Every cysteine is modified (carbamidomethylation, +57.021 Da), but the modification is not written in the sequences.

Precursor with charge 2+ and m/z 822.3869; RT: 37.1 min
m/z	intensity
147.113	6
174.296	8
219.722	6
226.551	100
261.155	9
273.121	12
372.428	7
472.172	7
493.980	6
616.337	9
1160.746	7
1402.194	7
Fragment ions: 147.113 y1; 261.155 y2; 616.337 y6; 273.121 b3
Potential peptides:
1) SGQAEGFSYTAANVNK	0.90
Modifications: none; Elemental formula: C70H106N20O26; Theoretical neutral mass: 1642.7587 Da; Error: +0.3 ppm; Intensity explained: 19%; Cleavages seen: 4 of 15; Precursor neutral mass: 1642.759 Da; Order taken from the database: S1-Q3, A4-T10, A11-V14

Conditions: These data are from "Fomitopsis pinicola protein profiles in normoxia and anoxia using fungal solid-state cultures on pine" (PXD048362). Source organism: Fomitopsis pinicola. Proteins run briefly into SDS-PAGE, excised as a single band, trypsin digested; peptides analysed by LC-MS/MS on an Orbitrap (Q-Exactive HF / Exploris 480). Enzyme used for proteolysis: trypsin. Spectra from Orbitrap Exploris 480.